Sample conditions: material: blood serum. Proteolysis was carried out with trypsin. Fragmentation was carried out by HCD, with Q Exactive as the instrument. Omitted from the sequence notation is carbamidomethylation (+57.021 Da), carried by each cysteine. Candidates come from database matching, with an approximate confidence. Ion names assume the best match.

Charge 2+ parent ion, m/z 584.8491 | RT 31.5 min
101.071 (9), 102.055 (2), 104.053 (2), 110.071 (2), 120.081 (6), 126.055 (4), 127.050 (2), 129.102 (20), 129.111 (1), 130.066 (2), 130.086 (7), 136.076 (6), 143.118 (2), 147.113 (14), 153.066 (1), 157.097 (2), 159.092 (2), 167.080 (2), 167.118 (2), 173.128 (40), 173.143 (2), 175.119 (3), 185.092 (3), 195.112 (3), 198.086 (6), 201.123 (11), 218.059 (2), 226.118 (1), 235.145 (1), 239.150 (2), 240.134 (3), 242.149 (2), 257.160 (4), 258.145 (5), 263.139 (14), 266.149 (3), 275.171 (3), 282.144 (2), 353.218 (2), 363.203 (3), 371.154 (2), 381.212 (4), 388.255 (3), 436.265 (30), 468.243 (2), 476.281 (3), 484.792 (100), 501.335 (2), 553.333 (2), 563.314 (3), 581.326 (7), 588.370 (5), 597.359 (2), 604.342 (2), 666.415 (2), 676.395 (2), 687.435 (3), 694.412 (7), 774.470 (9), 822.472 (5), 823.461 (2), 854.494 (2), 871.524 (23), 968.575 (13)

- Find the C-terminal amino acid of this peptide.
  Lysine, symbol K.

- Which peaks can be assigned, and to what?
  147.11 y1+ +K; 275.17 y2+ +Q; 388.26 y3+ +L; 501.34 y4+ +L; 588.37 y5+ +S; 687.44 y6+ +V; 774.47 y7+ +S; 871.52 y8+ +P; 436.27 y8++; 968.58 y9+ +P; 484.79 y9++; 201.12 b2+ +TV; 581.33 b6+; 129.10 y1-H2O+; 130.09 y1-NH3+; 257.16 y2-H2O+; 258.15 y2-NH3+; 854.49 y8-NH3+; 476.28 y9-NH3++; 563.31 b6-H2O+; 173.13 a2+; 553.33 a6+; 157.10 int. PS-CO; 167.08 int. PS-H2O; 167.12 int. PP-CO; 185.09 int. PS; 195.11 int. PP; 242.15 int. LQ; 282.14 int. PPS; 381.21 int. VPPS; 468.24 int. PPSVS; 597.36 int. PSVSLL; 101.07 imm Q

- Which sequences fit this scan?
  TVPPSVSLLQK - 0.99

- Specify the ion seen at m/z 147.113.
  m/z 147.113 is assigned as y1+, that is, the last residue (K), charge 1+.

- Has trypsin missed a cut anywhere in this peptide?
  The peptide contains none.

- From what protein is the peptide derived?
  MHC class I (UBA, Q8HWJ0), residues 208 to 218; it is shared, with other genes numbering 8.

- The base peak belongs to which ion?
  The peak at m/z 484.792 belongs to y9++, i.e. the last 9 residues (PPSVSLLQK), charge 2+.